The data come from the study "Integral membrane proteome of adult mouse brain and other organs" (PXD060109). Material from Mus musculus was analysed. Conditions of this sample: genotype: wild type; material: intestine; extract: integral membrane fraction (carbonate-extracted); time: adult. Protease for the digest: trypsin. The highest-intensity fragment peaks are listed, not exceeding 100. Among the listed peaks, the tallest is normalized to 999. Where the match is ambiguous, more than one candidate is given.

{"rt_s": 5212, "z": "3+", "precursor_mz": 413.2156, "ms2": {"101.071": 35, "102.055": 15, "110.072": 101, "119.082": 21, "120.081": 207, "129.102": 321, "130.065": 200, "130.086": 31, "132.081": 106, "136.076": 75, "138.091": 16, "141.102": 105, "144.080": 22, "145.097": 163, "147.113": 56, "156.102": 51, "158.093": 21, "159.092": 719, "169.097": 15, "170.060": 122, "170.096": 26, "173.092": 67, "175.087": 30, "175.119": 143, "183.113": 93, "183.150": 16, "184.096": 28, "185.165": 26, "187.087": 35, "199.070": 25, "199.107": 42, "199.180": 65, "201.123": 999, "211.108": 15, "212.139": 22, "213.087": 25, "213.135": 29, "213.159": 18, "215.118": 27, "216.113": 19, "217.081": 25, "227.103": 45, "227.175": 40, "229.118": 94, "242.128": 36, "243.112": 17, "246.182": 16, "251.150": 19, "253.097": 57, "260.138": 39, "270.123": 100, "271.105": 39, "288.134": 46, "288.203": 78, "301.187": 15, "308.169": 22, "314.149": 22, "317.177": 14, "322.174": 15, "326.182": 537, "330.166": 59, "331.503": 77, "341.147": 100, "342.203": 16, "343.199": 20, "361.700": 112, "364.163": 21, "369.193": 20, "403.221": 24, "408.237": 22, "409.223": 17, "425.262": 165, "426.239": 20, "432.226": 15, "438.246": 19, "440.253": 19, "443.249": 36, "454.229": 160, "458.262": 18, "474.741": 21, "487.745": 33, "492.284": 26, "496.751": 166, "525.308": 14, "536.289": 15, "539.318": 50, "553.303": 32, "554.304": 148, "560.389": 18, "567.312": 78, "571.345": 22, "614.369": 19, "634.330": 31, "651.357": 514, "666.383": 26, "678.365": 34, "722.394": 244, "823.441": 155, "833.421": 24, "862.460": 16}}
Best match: DLWTAPEHLR
Estimated confidence: very strong
Chemical formula: C56H84N16O16; Theoretical neutral mass: 1236.6251 Da; Mass error: -0.1 ppm; Intensity explained: 62%; Bond coverage: 8 of 9; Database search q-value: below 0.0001; Protein: Guanylyl cyclase C (Gucy2c, Q3UWA6); Location: 644-653; Species: Mus musculus; Observed mass: 1236.625 Da; Stretches of unproven order: D1-L2
Identified fragments: 175.119 y1; 288.203 y2; 425.262 y3; 213.135 y3++; 554.304 y4; 651.357 y5; 326.182 y5++; 722.394 y6; 361.700 y6++; 823.441 y7; 229.118 b2; 158.093 y1-NH3; 408.237 y3-NH3; 536.289 y4-H2O; 634.330 y5-NH3; 317.177 y5-H2O++; 403.221 y7-H2O++; 496.751 y8-NH3++; 211.108 b2-H2O; 201.123 a2; 141.102 int. AP-CO; 145.097 int. TA-CO; 169.097 int. AP; 173.092 int. TA; 199.107 int. PE-CO; 227.103 int. PE; 251.150 int. HL; 260.138 int. WT-CO; 270.123 int. WT-H2O; 288.134 int. WT; 364.163 int. PEH; 102.055 imm E; 110.072 imm H; 159.092 imm W